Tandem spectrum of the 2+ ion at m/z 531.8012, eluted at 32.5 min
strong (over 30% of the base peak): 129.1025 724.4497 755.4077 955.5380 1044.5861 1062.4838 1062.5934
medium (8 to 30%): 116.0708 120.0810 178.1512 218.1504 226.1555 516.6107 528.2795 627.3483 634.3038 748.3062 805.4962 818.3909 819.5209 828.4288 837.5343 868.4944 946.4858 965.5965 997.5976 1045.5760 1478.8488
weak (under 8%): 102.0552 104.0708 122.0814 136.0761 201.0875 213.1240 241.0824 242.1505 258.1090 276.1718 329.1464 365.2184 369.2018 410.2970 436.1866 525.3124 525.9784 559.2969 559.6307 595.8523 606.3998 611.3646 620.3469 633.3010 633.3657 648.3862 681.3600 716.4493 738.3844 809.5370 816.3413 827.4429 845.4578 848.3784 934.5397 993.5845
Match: QEAQKIFKA (prob. 90%)
Monoisotopic mass: 1061.5869 Da
Precursor mass error: +0.8 ppm
Share of listed intensity explained: 22%
Bond coverage: 6 of 8
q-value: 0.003
Protein: AP-2 complex subunit alpha-1 (AP2A1, O95782)
Residues: 887-895
Species: Homo sapiens
Order not shown by the fragments: K5-I6, K8-A9
Fragment assignments:
102.06	immonium E
120.08	immonium F
218.15	y2
241.08	b2-NH3
258.11	b2
329.15	b3
365.22	y3
606.40	y5
681.36	b6-NH3
805.50	y7
827.44	b7-H2O
828.43	b7-NH3
845.46	b7
934.54	y8
955.54	b8-H2O
1062.59	parent

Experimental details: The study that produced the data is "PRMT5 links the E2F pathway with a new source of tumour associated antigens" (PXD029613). Sample species: Homo sapiens. Conditions of this sample: strain: HCT116; material: colon cancer cells. These are peptides measured without any protease digest. The mass spectrometer was Orbitrap Fusion Lumos.